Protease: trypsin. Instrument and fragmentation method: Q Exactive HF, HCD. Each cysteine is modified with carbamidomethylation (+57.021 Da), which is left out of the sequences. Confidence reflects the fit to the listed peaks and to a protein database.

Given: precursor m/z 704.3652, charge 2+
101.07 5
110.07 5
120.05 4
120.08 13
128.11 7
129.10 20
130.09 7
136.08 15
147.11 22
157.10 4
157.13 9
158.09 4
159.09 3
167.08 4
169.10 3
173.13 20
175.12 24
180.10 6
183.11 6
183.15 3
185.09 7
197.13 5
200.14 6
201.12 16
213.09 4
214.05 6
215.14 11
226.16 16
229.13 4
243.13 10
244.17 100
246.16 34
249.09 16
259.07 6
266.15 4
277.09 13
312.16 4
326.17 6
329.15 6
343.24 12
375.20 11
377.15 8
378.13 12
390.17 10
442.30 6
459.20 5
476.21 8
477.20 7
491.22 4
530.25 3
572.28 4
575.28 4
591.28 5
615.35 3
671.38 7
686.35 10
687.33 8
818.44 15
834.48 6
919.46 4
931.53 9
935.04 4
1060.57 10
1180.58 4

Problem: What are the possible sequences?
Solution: VTM[Oxidation]ELFNDVVPK (prob. 0.99)

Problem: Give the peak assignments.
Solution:
  120.08 imm(F)
  129.10 y(1)-H2O
  130.09 y(1)-NH3
  147.11 y(1)
  173.13 a(2)
  183.11 b(2)-H2O
  201.12 b(2)
  226.16 y(2)-H2O
  244.17 y(2)
  329.15 int(NDV)
  343.24 y(3)
  377.15 int(FND)
  378.13 int(TM[Oxidation]E)
  390.17 int(M[Oxidation]EL)
  476.21 int(FNDV)
  477.20 b(4)
  491.22 int(TM[Oxidation]EL)
  671.38 y(6)
  818.44 y(7)
  931.53 y(8)
  1060.57 y(9)

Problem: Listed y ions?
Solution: y1, y2, y3, y6, y7, y8 and y9.

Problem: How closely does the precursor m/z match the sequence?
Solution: Theoretical m/z = 704.3631, thus error = +3.0 ppm.

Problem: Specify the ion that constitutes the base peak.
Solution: m/z 244.17 = y(2); the last 2 residues (PK), charge 1+.